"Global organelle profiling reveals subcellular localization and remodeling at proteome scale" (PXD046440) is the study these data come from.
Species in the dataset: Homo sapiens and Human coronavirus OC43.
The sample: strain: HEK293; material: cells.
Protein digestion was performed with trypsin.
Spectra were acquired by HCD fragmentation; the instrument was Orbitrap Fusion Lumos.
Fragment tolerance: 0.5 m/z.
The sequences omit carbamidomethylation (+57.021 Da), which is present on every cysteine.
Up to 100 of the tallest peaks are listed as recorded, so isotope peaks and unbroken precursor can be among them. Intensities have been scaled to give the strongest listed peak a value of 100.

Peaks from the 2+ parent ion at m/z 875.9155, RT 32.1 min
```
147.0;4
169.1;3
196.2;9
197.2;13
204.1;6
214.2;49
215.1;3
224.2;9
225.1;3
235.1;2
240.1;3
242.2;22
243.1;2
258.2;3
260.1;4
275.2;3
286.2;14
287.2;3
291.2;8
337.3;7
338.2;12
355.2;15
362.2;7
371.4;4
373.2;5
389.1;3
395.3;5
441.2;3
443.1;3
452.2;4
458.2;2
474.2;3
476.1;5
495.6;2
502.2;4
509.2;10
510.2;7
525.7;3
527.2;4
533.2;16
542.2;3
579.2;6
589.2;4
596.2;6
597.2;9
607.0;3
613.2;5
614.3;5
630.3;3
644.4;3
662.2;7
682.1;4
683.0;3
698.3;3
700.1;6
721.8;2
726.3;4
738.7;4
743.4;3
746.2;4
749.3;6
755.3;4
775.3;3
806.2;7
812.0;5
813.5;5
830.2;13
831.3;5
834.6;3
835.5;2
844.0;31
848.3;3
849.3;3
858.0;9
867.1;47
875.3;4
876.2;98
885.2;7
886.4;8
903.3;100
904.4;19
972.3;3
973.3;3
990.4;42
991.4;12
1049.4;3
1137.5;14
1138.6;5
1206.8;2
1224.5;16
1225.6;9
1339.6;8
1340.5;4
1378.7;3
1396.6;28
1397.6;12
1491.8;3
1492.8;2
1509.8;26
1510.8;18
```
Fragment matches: y10 (903.3), a2 (214.2), parent-18^2+ (867.1), y11 (990.4), y15 (1396.6), y16 (1509.8), b2 (242.2), y10 M+1 (904.4), y16 M+1 (1510.8), y6 (533.2), y13 (1224.5), b3 (355.2), y12 (1137.5), y11 M+1 (991.4), y15 M+1 (1397.6), b3-17 (338.2), b5-18 (509.2), b6-17 (597.2), y13 M+1 (1225.6), b2-18 (224.2), y3 (291.2), y10-17 (886.4), y14 (1339.6), y4 (362.2), b3-18 (337.3), y2 (204.1), b6-18 (596.2), y8 (749.3), y12 M+1 (1138.6), y5 (476.1), b4-17 (395.3), b6 (614.3), y16^2+ (755.3), b5 (527.2), y14 M+1 (1340.5), y1 (147.0), y10^2+ (452.2), b7-18 (743.4), y5-18 (458.2)
Top candidate: QILGDSFSPGSEGNASGK (confidence 0.99)
Intensity explained: 61%; Source protein: Microtubule-associated protein 9 (MAP9, Q49MG5); Residues: 250-267